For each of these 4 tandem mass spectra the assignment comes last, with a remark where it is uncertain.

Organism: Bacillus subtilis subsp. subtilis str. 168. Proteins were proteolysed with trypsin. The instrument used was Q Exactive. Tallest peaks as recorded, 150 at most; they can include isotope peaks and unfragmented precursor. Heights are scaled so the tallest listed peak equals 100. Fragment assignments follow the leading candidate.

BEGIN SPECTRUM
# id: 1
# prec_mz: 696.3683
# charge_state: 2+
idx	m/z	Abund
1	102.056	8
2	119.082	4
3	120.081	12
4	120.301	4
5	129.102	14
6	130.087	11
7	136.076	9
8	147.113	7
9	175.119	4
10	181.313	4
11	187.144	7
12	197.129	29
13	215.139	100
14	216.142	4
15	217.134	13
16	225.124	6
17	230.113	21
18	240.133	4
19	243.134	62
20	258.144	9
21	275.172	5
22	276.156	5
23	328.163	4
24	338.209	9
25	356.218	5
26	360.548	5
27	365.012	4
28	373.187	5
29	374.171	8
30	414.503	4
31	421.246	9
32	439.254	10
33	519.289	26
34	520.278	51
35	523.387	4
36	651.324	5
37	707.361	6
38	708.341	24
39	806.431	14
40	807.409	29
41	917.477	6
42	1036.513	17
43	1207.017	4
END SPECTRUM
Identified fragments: 102.056 a1+, 120.081 immonium F, 129.102 y1-H2O+, 130.087 y1-NH3+, 147.113 y1+, 215.139 a2+, 216.142 a2+ isotope, 225.124 b2-H2O+, 230.113 int TQ, 243.134 b2+, 258.144 y2-H2O+, 276.156 y2+, 338.209 b3-H2O+, 356.218 b3+, 374.171 int PFQ(deam), 439.254 b4-H2O+, 520.278 y4+, 651.324 y5+, 708.341 y6+, 807.409 y7+, 1036.513 y9+
Call: ELLTQVGMPFQ(deam)K [95%]
Modifications: deamidation on Q11 | Mass error: +3.9 ppm | Share of listed intensity explained: 70% | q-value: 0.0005 | Organism: Bacillus subtilis | Order not shown by the fragments: E1-L2, T4-Q5, P9-F10

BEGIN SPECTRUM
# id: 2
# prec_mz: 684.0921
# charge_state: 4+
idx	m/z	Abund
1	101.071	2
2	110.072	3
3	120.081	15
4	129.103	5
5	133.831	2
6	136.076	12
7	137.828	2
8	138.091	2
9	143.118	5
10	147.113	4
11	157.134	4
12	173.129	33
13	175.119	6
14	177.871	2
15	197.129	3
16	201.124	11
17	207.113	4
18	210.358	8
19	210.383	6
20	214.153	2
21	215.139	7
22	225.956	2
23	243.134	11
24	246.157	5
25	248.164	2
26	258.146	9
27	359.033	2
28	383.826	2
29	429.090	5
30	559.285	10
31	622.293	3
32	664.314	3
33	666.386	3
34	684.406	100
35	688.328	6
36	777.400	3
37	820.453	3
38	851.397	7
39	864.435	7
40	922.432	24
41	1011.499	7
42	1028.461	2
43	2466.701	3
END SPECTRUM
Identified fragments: 101.071 immonium Q, 110.072 immonium H, 136.076 immonium Y, 173.129 a2+, 175.119 y1+, 201.124 b2+, 246.157 y2+, 258.146 b3+, 559.285 y5+, 688.328 y6+, 851.397 y7+, 922.432 y8+
Call: SIGLGAMNLHGYLAQNGIAYESPEAR with an M+1 precursor [80%]; else SIGLGAMNLHGYLAQN(deam)GIAYESPEAR [5%]
A deamidated peptide is hard to tell from a heavier isotope of the unmodified one.
Organism: Bacillus subtilis

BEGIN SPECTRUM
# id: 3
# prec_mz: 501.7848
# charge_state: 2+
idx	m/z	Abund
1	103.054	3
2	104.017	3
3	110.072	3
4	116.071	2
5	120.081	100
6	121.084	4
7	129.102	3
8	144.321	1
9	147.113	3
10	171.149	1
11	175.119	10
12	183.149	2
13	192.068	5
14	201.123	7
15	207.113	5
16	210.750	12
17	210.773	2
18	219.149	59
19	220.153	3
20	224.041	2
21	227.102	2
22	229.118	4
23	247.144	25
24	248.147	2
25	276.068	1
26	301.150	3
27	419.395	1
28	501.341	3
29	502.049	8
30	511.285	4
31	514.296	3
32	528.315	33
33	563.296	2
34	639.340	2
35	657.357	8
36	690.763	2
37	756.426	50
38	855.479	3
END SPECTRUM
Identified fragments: 120.081 immonium F, 121.084 immonium F isotope, 175.119 y1+, 201.123 int VE-CO, 219.149 a2+, 220.153 a2+ isotope, 227.102 int EP, 229.118 int VE, 247.144 b2+, 248.147 b2+ isotope, 301.150 y2-NH3+, 511.285 y4-NH3+, 528.315 y4+, 639.340 y5-H2O+, 657.357 y5+, 756.426 y6+
Call: FVVEPLE(me)R [90%]
Modifications: methylation on E7 | Mass error: +0.5 ppm | Share of listed intensity explained: 82% | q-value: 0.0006 | Organism: Bacillus subtilis | Order not shown by the fragments: F1-V2, P5-E7

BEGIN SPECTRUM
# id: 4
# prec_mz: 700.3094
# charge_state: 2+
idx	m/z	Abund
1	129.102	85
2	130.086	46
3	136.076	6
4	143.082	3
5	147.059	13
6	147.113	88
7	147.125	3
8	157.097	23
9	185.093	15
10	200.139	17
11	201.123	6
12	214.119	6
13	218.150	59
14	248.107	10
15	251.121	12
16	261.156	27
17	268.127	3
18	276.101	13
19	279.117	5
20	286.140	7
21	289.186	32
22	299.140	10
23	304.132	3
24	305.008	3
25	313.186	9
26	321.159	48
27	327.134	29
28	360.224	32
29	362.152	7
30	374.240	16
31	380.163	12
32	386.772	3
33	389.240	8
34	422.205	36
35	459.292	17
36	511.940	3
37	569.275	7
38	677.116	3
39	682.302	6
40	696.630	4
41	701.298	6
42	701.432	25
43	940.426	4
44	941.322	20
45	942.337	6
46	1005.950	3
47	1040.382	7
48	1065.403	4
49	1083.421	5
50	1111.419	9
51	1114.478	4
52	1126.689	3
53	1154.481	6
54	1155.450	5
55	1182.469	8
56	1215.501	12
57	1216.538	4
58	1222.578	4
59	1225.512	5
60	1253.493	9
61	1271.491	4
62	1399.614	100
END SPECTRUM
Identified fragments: 129.102 y1-H2O+, 130.086 y1-NH3+, 143.082 int AA, 147.113 y1+, 157.097 a2+, 185.093 b2+, 200.139 y2-H2O+, 201.123 y2-NH3+, 214.119 int AAA, 218.150 y2+, 248.107 int TC[+71.0371]-CO, 268.127 b3-H2O+, 276.101 int TC[+71.0371], 286.140 b3+, 289.186 y3+, 313.186 int VAAA, 360.224 y4+, 459.292 y5+, 940.426 y9+, 941.322 b8+, 1040.382 b9+, 1111.419 b10+, 1114.478 y10+, 1154.481 a11+, 1182.469 b11+, 1225.512 a12+, 1253.493 b12+, 1399.614 precursor+
Call: SPTC(pam)TDQDVAAAK and a sodium ion in place of a proton (+21.982 Da), position not fixed by the fragments [40%]